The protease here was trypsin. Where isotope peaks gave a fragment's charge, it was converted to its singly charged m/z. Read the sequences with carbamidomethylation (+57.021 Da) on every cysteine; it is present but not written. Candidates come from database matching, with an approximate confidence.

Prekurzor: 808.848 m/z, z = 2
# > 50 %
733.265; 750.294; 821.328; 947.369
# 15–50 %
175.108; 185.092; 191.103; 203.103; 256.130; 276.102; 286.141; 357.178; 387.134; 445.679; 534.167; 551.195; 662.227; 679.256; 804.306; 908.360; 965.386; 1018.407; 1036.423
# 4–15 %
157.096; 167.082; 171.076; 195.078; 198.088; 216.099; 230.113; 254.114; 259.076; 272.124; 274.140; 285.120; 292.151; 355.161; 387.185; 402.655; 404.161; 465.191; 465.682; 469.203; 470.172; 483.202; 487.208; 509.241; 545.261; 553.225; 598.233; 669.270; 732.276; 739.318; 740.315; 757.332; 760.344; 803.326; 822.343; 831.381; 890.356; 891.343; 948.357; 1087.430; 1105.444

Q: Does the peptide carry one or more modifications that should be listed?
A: The answer is yes: oxidation on M2 and oxidation on M4.

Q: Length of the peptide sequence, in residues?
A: Peptide length = 16 residues.

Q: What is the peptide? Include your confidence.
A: QM(+15.99)QM(+15.99)QAASGASTTTTA
Assignment confidence: 99%

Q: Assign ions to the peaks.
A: 175.108 = internal-TT-CO, 185.092 = internal-TT-H2O, 191.103 = y2, 198.088 = internal-ASG-H2O, 203.103 = internal-TT, 216.099 = internal-ASG, 230.113 = internal-AAS, 259.076 = b2-NH3, 274.140 = y3-H2O, 276.102 = b2, 292.151 = y3, 387.134 = b3-NH3, 404.161 = b3, 534.167 = b4-NH3, 551.195 = b4, 662.227 = b5-NH3, 679.256 = b5, 732.276 = b6-H2O, 733.265 = b6-NH3, 750.294 = b6, 757.332 = b7-CH4SO, 803.326 = b7-H2O, 804.306 = b7-NH3, 821.328 = b7, 890.356 = b8-H2O, 891.343 = b8-NH3, 908.360 = b8, 947.369 = b9-H2O, 948.357 = b9-NH3, 965.386 = b9, 1018.407 = b10-H2O, 1036.423 = b10, 1105.444 = b11-H2O